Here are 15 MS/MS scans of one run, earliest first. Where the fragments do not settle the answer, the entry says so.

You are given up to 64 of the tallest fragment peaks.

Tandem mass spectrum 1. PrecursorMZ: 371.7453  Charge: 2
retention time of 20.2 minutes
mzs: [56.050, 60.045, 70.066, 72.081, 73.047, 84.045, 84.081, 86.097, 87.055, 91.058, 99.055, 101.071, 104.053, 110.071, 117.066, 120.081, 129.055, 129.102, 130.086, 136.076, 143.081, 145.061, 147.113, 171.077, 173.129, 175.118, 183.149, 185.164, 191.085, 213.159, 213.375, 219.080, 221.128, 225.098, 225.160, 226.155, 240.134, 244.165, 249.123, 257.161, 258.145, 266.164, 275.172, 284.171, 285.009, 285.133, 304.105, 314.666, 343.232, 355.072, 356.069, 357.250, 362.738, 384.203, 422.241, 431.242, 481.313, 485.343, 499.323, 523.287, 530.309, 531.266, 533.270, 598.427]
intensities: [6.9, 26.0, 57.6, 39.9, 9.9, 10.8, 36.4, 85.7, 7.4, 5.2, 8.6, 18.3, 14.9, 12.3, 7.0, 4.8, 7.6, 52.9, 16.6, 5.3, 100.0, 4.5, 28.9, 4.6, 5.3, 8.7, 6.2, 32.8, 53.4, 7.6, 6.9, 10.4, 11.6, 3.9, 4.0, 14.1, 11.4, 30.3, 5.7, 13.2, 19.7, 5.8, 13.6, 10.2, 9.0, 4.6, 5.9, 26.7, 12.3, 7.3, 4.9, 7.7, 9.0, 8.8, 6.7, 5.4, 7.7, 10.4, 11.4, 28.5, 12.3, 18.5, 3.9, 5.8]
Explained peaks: no ion series assigned
Top hit: unassigned

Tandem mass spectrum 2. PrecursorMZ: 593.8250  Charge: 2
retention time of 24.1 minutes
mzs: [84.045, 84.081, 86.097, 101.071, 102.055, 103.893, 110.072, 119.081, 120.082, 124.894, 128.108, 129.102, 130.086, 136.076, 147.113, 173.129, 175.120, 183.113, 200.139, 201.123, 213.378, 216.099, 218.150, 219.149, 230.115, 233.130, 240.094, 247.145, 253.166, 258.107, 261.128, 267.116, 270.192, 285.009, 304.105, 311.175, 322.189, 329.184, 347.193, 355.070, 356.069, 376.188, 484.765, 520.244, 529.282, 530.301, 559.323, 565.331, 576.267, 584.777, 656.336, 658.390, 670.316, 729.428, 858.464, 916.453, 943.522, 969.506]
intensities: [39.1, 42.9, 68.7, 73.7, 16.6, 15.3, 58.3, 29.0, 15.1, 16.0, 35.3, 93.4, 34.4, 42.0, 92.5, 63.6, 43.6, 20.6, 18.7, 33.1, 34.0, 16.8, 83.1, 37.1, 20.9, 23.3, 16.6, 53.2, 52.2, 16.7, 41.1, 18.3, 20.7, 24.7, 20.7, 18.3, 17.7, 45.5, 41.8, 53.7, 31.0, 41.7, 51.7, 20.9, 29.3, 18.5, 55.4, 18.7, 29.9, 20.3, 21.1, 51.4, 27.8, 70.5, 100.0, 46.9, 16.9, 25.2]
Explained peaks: y1 147.113 | y5 559.323 | y6 658.390 | y7 729.428 | y8 858.464 | b2 201.123 | b3 329.184 | y1-H2O 129.102 | y1-NH3 130.086 | y9-NH3 969.506 | y9-H2O(2+) 484.765 | b2-H2O 183.113 | b3-H2O 311.175 | a2 173.129 | immonium E-H2O 84.045 | immonium K-NH3 84.081 | immonium L/I 86.097 | immonium Q 101.071 | immonium E 102.055
Top hit: VTQEAVNNAIK
Confidence in the match: fairly confident
PTMs: none | Calculated monoisotopic mass: 1185.6354 Da | Mass error: +0.1 ppm

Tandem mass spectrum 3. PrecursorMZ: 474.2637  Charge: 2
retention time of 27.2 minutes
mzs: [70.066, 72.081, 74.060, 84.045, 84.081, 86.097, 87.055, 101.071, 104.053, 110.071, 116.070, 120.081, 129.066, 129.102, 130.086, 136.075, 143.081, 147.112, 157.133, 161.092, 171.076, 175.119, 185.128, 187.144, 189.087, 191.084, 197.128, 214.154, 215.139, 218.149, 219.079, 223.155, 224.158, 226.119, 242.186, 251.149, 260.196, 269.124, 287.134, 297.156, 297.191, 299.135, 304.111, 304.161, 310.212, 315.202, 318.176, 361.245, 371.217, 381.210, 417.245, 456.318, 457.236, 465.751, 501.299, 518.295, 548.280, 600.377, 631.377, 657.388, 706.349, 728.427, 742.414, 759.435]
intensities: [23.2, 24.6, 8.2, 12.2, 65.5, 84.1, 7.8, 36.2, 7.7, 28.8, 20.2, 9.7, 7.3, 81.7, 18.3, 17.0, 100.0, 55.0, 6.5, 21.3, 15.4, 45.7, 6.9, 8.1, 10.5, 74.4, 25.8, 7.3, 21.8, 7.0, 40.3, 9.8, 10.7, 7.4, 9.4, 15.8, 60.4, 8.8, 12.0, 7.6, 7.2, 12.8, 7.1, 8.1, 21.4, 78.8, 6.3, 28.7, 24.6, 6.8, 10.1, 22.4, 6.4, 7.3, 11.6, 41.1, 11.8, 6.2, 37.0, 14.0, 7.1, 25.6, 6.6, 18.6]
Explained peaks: y1 175.119 | y2 304.161 | y3 417.245 | y4 518.295 | y5 631.377 | y6 759.435 | b2 189.087 | y2-NH3 287.134 | y6-NH3 742.414 | y6-H2O(2+) 371.217 | b2-H2O 171.076 | b3-H2O 299.135 | a2 161.092 | p-NH3(2+) 465.751 | immonium T 74.060 | immonium E-H2O 84.045 | immonium L/I 86.097 | immonium Q 101.071
Top hit: STQITLER
Confidence in the match: confident
PTMs: none | Calculated monoisotopic mass: 946.5084 Da | Mass error: +4.7 ppm
Probable co-eluting peptide: SMAGVSVPAK, charge 2, m/z 473.75; its peaks: y1 147.112 | y2 218.149 | b2 219.079 | y3 315.202 | y5 501.299 | y7 657.388 | y8 728.427

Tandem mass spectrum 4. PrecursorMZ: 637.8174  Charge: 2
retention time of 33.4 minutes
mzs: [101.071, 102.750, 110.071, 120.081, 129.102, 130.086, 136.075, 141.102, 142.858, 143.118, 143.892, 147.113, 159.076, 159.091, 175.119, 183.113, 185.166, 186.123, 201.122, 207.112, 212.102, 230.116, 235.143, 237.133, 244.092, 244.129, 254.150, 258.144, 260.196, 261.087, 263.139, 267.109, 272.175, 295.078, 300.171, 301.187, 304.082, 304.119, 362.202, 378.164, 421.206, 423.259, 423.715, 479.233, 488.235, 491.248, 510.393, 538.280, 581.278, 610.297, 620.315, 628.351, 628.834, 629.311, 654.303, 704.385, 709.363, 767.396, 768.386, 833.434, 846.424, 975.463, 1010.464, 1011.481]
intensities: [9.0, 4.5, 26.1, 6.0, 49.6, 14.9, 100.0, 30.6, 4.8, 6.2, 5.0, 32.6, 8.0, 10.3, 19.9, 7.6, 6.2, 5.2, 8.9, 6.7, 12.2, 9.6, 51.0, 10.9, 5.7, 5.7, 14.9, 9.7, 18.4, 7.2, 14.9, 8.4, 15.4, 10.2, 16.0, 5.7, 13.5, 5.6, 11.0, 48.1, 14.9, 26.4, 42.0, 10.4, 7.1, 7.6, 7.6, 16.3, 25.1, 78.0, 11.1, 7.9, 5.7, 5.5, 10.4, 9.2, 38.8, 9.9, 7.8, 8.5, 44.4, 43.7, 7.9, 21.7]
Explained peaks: y1 175.119 | y5 610.297 | y6 709.363 | y7 846.424 | y7(2+) 423.715 | y8 975.463 | y8(2+) 488.235 | y9(2+) 581.278 | b2 300.171 | y8-H2O(2+) 479.233 | a2 272.175 | p-NH3(2+) 629.311 | int GT 159.076 | int VY-CO 235.143 | int HV 237.133 | int VY 263.139 | int EH 267.109 | immonium H 110.071 | immonium Y 136.075 | immonium W 159.091
Top hit: IWEHVYNGTR
Confidence in the match: fairly confident
PTMs: none | Calculated monoisotopic mass: 1273.6204 Da | Mass error: -0.1 ppm

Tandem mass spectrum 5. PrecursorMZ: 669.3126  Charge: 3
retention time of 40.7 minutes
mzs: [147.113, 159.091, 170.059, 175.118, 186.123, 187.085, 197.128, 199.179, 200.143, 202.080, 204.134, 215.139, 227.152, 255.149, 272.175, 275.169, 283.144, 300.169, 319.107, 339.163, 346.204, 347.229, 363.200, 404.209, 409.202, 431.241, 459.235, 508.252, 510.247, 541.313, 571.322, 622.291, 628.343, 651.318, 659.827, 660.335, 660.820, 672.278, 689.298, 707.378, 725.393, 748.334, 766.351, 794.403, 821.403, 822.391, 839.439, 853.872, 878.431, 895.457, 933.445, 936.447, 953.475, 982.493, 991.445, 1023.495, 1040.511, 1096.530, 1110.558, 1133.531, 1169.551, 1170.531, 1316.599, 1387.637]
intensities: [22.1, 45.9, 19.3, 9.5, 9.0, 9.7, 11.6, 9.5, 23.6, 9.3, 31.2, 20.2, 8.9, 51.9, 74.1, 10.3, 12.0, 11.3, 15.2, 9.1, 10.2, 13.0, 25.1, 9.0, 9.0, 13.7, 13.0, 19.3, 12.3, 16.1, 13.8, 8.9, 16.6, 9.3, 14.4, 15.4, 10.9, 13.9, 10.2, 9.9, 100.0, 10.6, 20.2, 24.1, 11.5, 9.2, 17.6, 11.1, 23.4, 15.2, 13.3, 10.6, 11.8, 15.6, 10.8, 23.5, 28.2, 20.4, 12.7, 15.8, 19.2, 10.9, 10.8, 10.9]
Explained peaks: no ion series assigned
Top hit: not identified

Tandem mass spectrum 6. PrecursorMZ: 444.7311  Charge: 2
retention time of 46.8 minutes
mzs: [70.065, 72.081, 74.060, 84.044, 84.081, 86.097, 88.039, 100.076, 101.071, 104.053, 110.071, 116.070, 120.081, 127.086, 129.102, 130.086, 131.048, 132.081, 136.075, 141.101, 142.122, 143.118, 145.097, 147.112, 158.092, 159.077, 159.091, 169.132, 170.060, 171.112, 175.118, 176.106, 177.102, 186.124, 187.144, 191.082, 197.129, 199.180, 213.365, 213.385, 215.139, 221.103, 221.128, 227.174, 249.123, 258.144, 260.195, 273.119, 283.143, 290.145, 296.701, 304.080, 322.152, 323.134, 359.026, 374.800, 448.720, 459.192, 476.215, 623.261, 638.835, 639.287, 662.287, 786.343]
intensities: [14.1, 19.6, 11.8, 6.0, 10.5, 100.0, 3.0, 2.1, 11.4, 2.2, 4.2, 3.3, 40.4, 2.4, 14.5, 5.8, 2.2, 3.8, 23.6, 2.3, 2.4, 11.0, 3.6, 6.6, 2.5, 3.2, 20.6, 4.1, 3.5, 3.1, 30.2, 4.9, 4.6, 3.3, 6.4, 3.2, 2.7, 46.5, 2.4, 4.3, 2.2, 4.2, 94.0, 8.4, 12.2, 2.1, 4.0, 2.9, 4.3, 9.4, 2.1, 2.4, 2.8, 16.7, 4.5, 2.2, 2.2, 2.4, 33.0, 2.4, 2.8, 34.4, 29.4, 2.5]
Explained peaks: y1 175.118 | y2 290.145 | y5 662.287 | b2 227.174 | y1-NH3 158.092 | y2-NH3 273.119 | y5-NH3(2+) 323.134 | a2 199.180 | immonium E-H2O 84.044 | immonium L/I 86.097 | immonium D 88.039 | immonium W 159.091
Top hit: LLWGEDR
Confidence in the match: tentative

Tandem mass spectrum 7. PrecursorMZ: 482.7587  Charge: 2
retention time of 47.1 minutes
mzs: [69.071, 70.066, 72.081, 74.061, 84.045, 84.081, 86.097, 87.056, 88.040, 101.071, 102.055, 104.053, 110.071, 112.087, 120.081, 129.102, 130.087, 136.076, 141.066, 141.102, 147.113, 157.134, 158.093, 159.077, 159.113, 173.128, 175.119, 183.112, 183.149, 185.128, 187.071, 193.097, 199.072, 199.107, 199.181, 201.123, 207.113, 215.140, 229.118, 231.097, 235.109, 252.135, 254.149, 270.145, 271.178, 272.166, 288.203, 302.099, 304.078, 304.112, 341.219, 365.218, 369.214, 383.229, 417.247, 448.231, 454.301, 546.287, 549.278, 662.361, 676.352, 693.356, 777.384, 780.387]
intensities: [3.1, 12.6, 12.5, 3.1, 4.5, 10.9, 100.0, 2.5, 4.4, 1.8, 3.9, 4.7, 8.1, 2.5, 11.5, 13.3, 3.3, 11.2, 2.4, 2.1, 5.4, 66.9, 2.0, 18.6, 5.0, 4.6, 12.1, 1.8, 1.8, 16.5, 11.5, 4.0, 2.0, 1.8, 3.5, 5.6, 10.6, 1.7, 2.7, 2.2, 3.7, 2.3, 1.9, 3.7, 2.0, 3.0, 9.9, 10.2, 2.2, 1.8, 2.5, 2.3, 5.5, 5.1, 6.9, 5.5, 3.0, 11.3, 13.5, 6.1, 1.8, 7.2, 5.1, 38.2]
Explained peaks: y1 175.119 | y2 288.203 | y3 417.247 | y4 546.287 | y5 693.356 | y6 780.387 | b2 185.128 | y1-NH3 158.093 | y2-NH3 271.178 | b3-H2O 254.149 | a2 157.134 | int IS-CO 173.128 | int IS-H2O 183.112 | int IS 201.123 | int SF-CO 207.113 | int SF 235.109 | immonium E-H2O 84.045 | immonium L/I 86.097 | immonium E 102.055 | immonium R-NH3 112.087 | immonium F 120.081
Top hit: AISFEELR
Confidence in the match: fairly confident
PTMs: none | Calculated monoisotopic mass: 963.5025 Da | Mass error: +0.3 ppm

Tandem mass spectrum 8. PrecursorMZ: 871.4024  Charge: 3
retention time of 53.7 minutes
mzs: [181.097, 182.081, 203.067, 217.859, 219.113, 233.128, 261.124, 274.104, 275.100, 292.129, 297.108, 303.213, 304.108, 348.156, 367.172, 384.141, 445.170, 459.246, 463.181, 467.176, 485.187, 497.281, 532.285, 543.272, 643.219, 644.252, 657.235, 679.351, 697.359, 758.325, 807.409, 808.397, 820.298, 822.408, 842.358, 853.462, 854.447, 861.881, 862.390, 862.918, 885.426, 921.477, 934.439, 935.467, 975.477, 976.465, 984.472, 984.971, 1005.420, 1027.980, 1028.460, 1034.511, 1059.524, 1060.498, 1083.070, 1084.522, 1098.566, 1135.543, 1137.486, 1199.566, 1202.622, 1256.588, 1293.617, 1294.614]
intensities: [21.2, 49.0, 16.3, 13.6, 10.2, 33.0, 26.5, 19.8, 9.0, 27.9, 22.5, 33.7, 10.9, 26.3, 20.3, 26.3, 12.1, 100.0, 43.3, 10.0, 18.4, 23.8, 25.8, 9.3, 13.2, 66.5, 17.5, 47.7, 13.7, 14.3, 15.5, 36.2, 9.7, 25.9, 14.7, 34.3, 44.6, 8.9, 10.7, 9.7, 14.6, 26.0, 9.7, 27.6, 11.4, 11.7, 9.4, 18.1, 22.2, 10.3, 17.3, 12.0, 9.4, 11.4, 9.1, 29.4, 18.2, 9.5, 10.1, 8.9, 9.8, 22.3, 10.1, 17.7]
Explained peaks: no ion series assigned
Top hit: no reliable match

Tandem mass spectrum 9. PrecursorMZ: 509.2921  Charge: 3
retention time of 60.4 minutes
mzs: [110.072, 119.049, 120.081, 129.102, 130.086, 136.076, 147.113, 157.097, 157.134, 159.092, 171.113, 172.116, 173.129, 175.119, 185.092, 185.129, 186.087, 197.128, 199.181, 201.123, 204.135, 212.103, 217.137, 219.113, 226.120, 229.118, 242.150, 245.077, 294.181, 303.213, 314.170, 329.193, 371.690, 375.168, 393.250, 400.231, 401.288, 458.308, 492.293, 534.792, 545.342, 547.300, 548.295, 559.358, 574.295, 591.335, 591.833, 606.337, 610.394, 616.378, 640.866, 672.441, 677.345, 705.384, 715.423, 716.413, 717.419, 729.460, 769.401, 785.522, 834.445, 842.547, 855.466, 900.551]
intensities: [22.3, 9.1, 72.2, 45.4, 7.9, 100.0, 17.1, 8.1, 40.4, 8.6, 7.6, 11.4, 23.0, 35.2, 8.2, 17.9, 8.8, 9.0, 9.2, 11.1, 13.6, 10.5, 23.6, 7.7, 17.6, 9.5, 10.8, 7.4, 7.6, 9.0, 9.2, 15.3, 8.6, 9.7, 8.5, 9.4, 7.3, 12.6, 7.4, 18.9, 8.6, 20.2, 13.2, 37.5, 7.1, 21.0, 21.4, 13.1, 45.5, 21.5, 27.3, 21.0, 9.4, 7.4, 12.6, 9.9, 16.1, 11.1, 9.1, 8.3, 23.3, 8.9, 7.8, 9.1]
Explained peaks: no ion series assigned
Top hit: unassigned

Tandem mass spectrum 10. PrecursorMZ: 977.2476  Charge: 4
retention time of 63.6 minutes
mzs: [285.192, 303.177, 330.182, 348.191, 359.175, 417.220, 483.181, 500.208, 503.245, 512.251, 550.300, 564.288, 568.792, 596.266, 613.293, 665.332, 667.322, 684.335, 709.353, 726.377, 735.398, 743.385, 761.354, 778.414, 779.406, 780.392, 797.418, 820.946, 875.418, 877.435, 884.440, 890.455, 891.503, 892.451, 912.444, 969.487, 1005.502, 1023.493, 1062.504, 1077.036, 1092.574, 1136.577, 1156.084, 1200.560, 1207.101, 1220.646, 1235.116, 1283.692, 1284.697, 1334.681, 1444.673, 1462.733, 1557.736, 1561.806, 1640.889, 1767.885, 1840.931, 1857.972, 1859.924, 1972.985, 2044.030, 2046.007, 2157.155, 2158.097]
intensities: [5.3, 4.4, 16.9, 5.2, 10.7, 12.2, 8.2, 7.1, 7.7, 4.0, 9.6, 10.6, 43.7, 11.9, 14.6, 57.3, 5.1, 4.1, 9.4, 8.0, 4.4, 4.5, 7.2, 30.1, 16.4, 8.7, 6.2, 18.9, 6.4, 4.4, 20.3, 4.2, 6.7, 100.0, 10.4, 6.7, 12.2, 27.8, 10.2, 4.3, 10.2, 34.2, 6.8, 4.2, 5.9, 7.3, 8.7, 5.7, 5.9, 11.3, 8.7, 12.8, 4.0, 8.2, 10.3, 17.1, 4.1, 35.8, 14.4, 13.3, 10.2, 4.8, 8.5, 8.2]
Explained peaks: no ion series assigned
Top hit: no reliable match

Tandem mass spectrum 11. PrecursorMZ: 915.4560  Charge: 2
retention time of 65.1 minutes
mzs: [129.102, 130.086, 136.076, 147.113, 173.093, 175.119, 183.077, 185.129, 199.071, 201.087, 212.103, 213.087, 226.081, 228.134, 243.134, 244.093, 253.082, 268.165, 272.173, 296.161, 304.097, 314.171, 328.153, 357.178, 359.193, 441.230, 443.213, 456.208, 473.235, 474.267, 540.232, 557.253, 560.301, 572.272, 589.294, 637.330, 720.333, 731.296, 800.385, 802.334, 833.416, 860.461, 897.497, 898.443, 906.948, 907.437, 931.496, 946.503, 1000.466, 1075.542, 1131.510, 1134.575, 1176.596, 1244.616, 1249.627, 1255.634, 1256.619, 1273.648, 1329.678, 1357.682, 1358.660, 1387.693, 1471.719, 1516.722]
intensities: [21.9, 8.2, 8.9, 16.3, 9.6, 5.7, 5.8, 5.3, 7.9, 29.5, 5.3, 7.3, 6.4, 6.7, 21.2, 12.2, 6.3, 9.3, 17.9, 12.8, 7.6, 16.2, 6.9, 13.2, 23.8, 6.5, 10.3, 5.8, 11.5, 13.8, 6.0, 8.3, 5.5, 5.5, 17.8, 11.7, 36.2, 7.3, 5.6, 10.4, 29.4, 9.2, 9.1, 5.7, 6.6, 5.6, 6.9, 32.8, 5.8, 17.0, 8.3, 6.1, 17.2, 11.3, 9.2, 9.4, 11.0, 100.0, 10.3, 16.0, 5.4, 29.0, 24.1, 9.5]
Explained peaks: y1 147.113 | y4 474.267 | y5 589.294 | y6 720.333 | y7 833.416 | y8 946.503 | y9 1075.542 | y10 1176.596 | y11 1273.648 | y11(2+) 637.330 | y12 1387.693 | y13 1516.722 | b2 201.087 | b3 314.171 | b4 443.213 | b5 557.253 | y1-H2O 129.102 | y1-NH3 130.086 | y5-NH3 572.272 | y11-H2O 1255.634 | y11-NH3 1256.619 | b2-H2O 183.077 | b3-H2O 296.161 | b5-NH3 540.232 | a2 173.093 | p-NH3(2+) 906.948 | int AL 185.129 | int NP 212.103 | int EN-H2O 226.081 | int LE 243.134 | int EN 244.093 | int PTE 328.153 | int LEN 357.178
Top hit: EALENPTELLMDNNVK
Confidence in the match: confident
PTMs: none | Calculated monoisotopic mass: 1828.8877 Da | Mass error: +5.3 ppm
Probable co-eluting peptide: RSPEWVMNMIINPDK, charge 2, m/z 915.46; its peaks: y3 359.193 | y4 473.235 | b8 1000.466 | b9 1131.510 | b11 1357.682 | b12 1471.719

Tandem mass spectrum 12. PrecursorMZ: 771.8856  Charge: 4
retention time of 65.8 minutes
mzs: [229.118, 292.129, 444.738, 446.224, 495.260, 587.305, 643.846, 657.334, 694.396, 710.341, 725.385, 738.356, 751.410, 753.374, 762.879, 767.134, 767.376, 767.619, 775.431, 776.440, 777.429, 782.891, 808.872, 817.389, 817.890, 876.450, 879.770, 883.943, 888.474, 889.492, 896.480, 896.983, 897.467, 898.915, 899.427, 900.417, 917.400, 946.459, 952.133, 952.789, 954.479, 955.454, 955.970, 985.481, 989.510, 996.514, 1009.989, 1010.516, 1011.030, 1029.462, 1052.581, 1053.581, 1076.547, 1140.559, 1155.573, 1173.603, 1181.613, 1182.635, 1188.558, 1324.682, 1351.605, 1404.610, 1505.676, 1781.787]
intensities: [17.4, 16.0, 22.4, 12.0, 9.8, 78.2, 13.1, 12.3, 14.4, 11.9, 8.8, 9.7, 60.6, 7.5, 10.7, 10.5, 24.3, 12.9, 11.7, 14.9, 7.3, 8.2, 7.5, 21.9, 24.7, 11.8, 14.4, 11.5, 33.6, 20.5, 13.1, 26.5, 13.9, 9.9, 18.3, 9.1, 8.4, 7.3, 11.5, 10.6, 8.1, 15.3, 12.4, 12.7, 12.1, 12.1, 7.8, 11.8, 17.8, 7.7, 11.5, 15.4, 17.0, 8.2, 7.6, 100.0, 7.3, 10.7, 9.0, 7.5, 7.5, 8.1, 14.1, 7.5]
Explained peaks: no ion series assigned
Top hit: no confident match

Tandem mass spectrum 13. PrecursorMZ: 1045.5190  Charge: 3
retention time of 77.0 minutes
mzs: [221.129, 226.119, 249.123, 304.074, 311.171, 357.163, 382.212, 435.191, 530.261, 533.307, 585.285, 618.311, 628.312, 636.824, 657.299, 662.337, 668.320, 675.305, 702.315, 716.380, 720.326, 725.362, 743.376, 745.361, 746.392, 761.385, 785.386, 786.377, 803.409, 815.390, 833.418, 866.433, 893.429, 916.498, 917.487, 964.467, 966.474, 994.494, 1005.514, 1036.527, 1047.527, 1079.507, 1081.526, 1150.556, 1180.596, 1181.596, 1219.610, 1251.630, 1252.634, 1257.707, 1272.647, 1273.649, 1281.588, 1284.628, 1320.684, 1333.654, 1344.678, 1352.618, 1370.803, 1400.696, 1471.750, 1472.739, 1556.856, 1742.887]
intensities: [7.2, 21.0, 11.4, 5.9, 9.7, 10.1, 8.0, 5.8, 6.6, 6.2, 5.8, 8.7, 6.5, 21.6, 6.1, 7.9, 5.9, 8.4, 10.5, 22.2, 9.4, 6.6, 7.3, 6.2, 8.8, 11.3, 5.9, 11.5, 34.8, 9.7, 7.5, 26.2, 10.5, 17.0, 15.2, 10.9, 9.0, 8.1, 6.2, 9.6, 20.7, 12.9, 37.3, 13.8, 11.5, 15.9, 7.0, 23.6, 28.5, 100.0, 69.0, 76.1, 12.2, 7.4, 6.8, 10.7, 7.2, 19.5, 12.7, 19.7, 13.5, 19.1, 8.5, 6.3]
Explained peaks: no ion series assigned
Top hit: not identified

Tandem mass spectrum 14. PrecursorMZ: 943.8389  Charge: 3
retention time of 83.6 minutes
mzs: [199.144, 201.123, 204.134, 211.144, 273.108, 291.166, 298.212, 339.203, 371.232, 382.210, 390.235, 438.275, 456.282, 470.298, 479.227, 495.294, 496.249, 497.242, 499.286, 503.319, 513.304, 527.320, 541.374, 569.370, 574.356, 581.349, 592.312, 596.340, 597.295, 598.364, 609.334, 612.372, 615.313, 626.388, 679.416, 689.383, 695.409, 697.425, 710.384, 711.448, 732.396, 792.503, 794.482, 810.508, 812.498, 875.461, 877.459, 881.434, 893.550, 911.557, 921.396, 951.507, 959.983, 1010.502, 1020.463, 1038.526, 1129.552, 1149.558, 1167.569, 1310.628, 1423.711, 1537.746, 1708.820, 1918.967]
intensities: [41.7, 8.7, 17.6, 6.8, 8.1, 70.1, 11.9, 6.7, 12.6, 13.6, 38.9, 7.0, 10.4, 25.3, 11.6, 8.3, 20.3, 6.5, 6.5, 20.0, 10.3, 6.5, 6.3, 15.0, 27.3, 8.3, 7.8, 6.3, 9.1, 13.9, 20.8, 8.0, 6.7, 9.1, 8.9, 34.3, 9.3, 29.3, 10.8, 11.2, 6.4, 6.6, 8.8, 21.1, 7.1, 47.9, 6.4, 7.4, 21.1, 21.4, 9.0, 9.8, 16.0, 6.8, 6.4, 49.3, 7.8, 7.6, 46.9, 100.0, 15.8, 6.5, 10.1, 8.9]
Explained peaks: no ion series assigned
Top hit: unidentified

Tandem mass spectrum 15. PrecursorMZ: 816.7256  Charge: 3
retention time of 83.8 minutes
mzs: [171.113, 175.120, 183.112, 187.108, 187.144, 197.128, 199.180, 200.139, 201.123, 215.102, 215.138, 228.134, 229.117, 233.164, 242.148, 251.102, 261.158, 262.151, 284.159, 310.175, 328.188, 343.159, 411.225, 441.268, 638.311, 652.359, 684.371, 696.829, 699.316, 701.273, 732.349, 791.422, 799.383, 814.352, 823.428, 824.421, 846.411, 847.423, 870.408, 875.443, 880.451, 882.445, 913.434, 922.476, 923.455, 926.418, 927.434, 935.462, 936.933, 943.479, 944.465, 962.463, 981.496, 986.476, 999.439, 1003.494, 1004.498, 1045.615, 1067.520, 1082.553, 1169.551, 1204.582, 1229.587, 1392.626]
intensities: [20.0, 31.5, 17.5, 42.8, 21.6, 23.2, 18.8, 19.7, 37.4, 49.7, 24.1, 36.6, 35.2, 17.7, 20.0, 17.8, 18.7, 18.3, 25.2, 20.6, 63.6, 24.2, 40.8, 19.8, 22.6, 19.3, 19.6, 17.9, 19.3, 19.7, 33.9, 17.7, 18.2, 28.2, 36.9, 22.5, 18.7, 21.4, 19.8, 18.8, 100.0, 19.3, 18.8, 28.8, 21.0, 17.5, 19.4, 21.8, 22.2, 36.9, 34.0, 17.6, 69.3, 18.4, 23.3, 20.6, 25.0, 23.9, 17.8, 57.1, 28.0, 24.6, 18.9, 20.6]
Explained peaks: no ion series assigned
Top hit: no reliable match
A peptide near this m/z would explain some peaks: STINDWNIDASFTTGGNLQTYK, charge 3, m/z 816.06; its peaks: y2 310.175 | y3 411.225 | y7 823.428 | y8 880.451 | y9 981.496 | y10 1082.553

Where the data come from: This sample is of Maribacter sp. MAR_2009_72 origin. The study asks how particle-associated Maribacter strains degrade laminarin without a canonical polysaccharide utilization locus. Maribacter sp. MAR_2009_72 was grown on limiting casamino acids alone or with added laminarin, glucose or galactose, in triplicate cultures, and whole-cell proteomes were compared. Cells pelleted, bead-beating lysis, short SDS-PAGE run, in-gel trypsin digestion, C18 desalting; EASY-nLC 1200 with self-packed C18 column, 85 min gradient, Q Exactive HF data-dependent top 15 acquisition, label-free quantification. Sample conditions: strain: MAR_2009_72 (DSM 29384); material: cells; medium: HaHa_100V with 0.3 g/L casamino acids; treatment: galactose; dose: 2 g/L; time: harvest at OD600 0.25. Protease used: trypsin. Spectra were recorded on Q Exactive HF using HCD fragmentation.